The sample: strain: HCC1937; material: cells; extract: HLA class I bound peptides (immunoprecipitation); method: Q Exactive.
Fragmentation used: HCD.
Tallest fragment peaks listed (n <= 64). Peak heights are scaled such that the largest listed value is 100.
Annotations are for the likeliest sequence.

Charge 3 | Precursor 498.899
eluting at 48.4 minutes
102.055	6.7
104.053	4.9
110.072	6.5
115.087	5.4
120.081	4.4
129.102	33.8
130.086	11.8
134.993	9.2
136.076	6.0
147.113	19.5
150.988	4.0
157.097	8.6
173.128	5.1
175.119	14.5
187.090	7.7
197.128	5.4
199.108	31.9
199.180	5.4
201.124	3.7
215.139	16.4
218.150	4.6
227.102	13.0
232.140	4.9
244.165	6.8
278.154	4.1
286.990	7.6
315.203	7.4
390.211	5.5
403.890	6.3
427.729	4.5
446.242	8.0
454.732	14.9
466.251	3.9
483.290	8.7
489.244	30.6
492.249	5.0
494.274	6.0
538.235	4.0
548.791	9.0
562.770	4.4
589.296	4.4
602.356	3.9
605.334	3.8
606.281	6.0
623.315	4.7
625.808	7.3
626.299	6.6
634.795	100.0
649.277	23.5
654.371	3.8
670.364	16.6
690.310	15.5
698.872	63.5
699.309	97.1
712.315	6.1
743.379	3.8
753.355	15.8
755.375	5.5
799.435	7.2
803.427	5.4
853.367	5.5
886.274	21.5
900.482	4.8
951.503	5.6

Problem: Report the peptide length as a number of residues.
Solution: A total of 13 residues.

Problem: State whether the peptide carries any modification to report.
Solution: No reportable modification.

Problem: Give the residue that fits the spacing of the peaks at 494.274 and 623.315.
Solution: Gap of 129.041 observed, consistent with residue mass 129.043 for glutamate (E).

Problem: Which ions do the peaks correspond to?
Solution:
102.055 → E immonium
120.081 → F immonium
175.119 → y1
199.108 → a2
227.102 → b2
390.211 → y6(2+)
454.732 → y7(2+)
494.274 → y4
562.770 → y9(2+)
606.281 → y10(2+)
623.315 → y5
634.795 → y11(2+)
690.310 → y12-18(2+)

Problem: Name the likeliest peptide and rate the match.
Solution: PEGSSEEREAFTR
Probability correct: 0.99

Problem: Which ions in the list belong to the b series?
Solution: b2.

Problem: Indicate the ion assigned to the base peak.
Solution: What appears at m/z 634.795 is y11(2+), namely the last 11 residues (GSSEEREAFTR), charge 2+.

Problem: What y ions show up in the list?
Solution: y1, y4, y5, y6, y7, y9, y10 and y11.

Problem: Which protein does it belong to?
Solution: Protein-glutamine gamma-glutamyltransferase 2 (TGM2, P21980), residues 446 to 458.